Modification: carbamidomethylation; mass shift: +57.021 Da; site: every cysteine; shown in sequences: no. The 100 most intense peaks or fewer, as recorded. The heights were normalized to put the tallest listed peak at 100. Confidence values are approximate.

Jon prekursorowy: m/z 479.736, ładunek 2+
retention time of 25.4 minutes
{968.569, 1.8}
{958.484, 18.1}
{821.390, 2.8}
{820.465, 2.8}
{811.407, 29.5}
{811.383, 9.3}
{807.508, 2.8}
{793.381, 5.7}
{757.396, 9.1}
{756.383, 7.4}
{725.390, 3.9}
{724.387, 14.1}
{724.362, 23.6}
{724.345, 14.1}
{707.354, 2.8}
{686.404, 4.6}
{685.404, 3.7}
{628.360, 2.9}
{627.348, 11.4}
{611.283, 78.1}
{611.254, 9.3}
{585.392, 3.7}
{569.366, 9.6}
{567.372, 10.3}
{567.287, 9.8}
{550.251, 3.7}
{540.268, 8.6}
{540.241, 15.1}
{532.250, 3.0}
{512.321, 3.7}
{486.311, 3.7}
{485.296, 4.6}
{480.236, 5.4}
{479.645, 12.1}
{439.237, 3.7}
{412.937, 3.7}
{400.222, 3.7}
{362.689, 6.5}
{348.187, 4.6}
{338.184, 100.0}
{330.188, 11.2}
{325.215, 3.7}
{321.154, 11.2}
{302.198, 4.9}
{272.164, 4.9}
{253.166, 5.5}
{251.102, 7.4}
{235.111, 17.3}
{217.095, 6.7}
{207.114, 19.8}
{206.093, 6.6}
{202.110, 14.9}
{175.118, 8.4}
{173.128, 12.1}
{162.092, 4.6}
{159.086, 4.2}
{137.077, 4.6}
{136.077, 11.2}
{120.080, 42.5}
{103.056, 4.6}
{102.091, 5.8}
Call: FSIASDYR, confident
Formula: C43H63N11O14
Monoisotopic mass: 957.4556 Da
Share of listed intensity explained: 53%
Cleavages seen: 6 of 7
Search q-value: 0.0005
Protein: Serine (or cysteine) peptidase inhibitor, clade A, member 3K (Serpina3k, A0A0R4J0I1)
Residues: 315-322
Order taken from the database: S5-D6
Peaks accounted for: 120.08 is imm(F) | 136.08 is imm(Y) | 175.12 is y1 | 207.11 is a2 | 217.10 is b2-H2O | 235.11 is b2 | 321.15 is y2-NH3 | 338.18 is y2 | 348.19 is b3 | 362.69 is y6 2+ | 540.24 is y4 | 611.28 is y5 | 724.36 is y6 | 793.38 is y7-H2O | 811.38 is y7

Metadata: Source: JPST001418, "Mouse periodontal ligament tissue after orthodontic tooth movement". The sample is from Mus musculus. Recorded for this sample: strain: C57BL/6J; material: periodontal ligament, distal side (tension); treatment: none (contralateral control molar); time: 14 days. Digestion: trypsin. The spectra were recorded on TripleTOF 5600.